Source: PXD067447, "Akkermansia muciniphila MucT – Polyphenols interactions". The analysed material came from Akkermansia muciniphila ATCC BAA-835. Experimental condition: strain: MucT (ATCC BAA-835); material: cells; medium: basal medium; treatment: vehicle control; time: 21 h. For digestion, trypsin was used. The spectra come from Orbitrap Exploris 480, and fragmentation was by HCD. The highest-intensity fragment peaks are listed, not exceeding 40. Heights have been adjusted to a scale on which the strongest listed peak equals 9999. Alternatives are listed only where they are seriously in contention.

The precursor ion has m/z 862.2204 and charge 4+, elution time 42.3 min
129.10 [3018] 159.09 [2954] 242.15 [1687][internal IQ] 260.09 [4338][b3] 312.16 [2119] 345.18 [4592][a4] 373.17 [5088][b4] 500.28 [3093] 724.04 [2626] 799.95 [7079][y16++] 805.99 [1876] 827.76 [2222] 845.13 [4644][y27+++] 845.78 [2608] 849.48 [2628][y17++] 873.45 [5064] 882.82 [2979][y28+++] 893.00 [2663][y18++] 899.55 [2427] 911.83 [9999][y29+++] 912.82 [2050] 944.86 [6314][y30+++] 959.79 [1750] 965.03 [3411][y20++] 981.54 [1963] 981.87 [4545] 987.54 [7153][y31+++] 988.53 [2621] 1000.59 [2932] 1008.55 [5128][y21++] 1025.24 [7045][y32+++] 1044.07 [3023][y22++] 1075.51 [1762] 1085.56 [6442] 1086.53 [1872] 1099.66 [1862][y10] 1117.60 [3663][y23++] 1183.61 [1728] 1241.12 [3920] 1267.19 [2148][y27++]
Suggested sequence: SDGIIQVSIGGGKFASGSSVGNSALGAIVLAEATRR
Estimated probability: 0.90
Elemental formula: C147H249N45O50; Calculated mass: 3444.8325 Da; Precursor mass error: +5.8 ppm; Share of listed intensity explained: 59%; Bonds covered: 15 of 35; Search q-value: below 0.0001; Protein: Fructose-bisphosphate aldolase (Amuc_0721, B2UQ23); Residues: 46-81; Neutral mass: 3444.852 Da